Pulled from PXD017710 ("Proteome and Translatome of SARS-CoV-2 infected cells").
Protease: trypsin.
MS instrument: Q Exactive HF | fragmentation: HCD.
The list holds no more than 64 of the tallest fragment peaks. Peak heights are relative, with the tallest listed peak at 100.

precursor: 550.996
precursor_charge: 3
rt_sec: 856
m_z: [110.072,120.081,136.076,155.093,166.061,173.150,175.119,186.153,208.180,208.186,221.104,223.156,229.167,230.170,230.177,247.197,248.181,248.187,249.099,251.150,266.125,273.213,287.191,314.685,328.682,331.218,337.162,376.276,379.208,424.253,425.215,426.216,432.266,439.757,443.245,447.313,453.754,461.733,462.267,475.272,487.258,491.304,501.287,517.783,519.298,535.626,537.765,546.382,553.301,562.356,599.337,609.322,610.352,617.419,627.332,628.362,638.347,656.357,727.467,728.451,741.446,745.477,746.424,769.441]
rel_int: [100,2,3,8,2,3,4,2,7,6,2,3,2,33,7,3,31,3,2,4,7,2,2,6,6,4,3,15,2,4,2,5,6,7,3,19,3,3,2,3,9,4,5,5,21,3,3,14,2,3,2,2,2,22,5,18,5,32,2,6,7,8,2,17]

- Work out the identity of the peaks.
  376.276 -> y1, 447.313 -> y2, 546.382 -> y3, 617.419 -> y4, 745.477 -> y5, 331.218 -> b1, 432.266 -> b2, 519.298 -> b3, 656.357 -> b4, 328.682 -> b4^2, 769.441 -> b5, 453.754 -> b6^2, 517.783 -> b7^2, 553.301 -> b8^2, 728.451 -> y5-NH3, 501.287 -> b3-H2O, 491.304 -> a3, 628.362 -> a4, 741.446 -> a5, 223.156 -> int HL-CO, 251.150 -> int HL, 266.125 -> int HQ, 337.162 -> int HQA, 379.208 -> int LHQ, 110.072 -> immonium H, 230.170 -> whole tag

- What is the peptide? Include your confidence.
  [TMT6plex]-TTSHLHQAVAK[TMT6plex]
Chance of being right: 0.99

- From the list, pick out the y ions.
  y1, y2, y3, y4 and y5.

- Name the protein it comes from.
  Cytochrome b-c1 complex subunit 2, mitochondrial (UQCRC2, P22695), residues 305 to 315.

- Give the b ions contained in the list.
  b1, b2, b3, b4, b5, b6, b7 and b8.

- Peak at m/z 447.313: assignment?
  At m/z 447.313: y2, corresponding to the last 2 residues (AK), charge 1+.